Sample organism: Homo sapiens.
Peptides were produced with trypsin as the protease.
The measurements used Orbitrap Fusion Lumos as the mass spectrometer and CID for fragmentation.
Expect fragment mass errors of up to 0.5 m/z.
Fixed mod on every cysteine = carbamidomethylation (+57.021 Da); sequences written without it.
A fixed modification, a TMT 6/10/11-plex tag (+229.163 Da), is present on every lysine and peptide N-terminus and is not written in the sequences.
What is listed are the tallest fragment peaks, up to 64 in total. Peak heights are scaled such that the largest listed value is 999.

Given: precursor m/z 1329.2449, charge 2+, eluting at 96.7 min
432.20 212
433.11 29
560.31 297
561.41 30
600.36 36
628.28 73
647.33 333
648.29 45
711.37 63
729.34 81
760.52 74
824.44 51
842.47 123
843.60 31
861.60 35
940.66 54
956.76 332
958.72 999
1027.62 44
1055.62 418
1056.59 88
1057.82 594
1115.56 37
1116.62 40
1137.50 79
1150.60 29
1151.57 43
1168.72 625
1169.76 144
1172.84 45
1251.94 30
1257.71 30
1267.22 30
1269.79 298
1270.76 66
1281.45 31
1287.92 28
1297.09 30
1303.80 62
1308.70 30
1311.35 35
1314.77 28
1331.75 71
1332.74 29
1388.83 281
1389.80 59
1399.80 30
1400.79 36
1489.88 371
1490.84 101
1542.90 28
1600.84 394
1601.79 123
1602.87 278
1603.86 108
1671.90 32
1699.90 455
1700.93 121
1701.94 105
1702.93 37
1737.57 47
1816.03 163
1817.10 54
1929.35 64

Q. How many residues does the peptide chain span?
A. 21 residues in total.

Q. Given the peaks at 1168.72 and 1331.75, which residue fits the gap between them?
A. The gap comes to 163.03. The residue that fits is tyrosine (Y), residue mass 163.06.

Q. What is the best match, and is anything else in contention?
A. SDPVTLNVLYGPDVPTISPSK
Confidence: very strong

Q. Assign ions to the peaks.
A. y3 (560.31), y4 (647.33), y5 (760.52), y6 (861.60), y7 (958.72), y8 (1057.82), y9 (1172.84), y10 (1269.79), y12 (1489.88), y13 (1602.87), y14 (1701.94), y15 (1816.03), b2 (432.20), b4 (628.28), b5 (729.34), b6 (842.47), b8 (1055.62), b9 (1168.72), b10 (1331.75), b11 (1388.83), b13 (1600.84), b14 (1699.90), y7-H2O (940.66), y11-H2O (1308.70), b5-H2O (711.37), b6-H2O (824.44), b9-H2O (1150.60), b9-NH3 (1151.57), b10-NH3 (1314.77), a4 (600.36), a8 (1027.62), a10 (1303.80), a14 (1671.90), b2 13C (433.11), y3 13C (561.41), y4 13C (648.29), b8 13C (1056.59), b9 13C (1169.76), y10 13C (1270.76), b10 13C (1332.74), b11 13C (1389.80), y12 13C (1490.84), b13 13C (1601.79), y13 13C (1603.86), b14 13C (1700.93), y14 13C (1702.93), y15 13C (1817.10)

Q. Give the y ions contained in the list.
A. y3, y4, y5, y6, y7, y8, y9, y10, y12, y13, y14 and y15.